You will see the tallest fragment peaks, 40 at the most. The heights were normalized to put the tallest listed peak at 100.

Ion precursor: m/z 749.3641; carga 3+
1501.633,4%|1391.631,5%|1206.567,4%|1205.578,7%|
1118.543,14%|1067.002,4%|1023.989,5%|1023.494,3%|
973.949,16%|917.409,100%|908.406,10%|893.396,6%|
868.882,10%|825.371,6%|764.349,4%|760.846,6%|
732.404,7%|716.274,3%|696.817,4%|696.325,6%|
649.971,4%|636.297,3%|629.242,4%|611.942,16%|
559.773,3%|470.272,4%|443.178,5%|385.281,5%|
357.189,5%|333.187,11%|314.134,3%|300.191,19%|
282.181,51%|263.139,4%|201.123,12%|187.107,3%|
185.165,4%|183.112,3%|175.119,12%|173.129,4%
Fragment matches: y1+ +R 175.12, y3+ +TG 333.19, y6+ +TSD 636.30, y7+ +Q 764.35, y8+ +E 893.40, y10+ +PK 1118.54, y10++ 559.77, y11+ +S 1205.58, y13+ +GE 1391.63, y13++ 696.33, y14++ +E 760.85, y15++ +E 825.37, y16++ +S 868.88, y17++ +P 917.41, y18++ +L 973.95, y19++ +V 1023.49, y20++ +S 1067.00, b2+ +LS 201.12, b3+ +V 300.19, y17-H2O++ 908.41, b2-H2O+ 183.11, b3-H2O+ 282.18, a2+ 173.13, SV internal 187.11, PSE internal 314.13, PSEE internal 443.18, PSEEGE internal 629.24, y19++ M+1 1023.99
Likeliest peptide: LSVLPSEEGESPKEQTSDTGR
Confidence in the match: almost certain, 99%
Calculated mass: 2245.0710 Da; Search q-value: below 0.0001; Protein's organism: Dicentrarchus labrax; Neutral mass: 2245.070 Da; Residues whose order the peaks leave open: G9-E10, P12-K13, T16-D18, T19-G20

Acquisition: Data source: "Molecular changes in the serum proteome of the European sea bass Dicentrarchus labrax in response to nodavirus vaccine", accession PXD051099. The sample comes from Dicentrarchus labrax. The sample: material: blood serum. Protease for the digest: trypsin. Data acquired on Orbitrap Exploris 480.